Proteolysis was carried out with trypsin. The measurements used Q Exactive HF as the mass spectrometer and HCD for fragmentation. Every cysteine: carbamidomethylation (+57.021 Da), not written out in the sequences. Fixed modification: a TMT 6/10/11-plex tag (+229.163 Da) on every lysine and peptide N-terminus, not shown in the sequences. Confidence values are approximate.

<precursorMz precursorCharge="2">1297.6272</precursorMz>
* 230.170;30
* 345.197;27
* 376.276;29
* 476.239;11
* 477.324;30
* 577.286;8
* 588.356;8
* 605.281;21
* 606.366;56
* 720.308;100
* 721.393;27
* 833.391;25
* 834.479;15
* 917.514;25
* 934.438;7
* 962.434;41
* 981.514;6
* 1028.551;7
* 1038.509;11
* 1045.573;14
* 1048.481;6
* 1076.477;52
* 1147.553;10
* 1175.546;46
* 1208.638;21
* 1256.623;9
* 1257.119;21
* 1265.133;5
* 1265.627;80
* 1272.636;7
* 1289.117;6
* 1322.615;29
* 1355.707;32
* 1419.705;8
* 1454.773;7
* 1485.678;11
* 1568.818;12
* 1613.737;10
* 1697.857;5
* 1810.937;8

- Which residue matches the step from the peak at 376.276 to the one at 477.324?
  Here the gap is 101.048, a match for threonine (T) with its residue mass of 101.048.

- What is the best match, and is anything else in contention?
  DMEDLENVFYQM(+15.99)IDETK
Chance of being right: 99%

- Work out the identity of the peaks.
  720.308 -> b4, 1265.627 -> parent-CH4SO^2, 606.366 -> y3, 1076.477 -> b7, 1175.546 -> b8, 962.434 -> b6, 1355.707 -> y9-CH4SO, 230.170 -> cleaved tag, 477.324 -> y2, 376.276 -> y1, 1322.615 -> b9, 345.197 -> b1, 721.393 -> y4, 917.514 -> y6-CH4SO, 833.391 -> b5, 605.281 -> b3, 1208.638 -> y8-CH4SO, 834.479 -> y5, 1045.573 -> y7-CH4SO, 1568.818 -> y11-CH4SO, 1485.678 -> b10, 476.239 -> b2, 1147.553 -> a8, 1613.737 -> b11, 588.356 -> y3-H2O, 1810.937 -> y13-CH4SO, 577.286 -> a3, 1419.705 -> y9, 934.438 -> a6, 1454.773 -> y10-CH4SO, 1272.636 -> y8, 1289.117 -> parent-NH3^2, 981.514 -> y6, 1048.481 -> a7, 1697.857 -> y12-CH4SO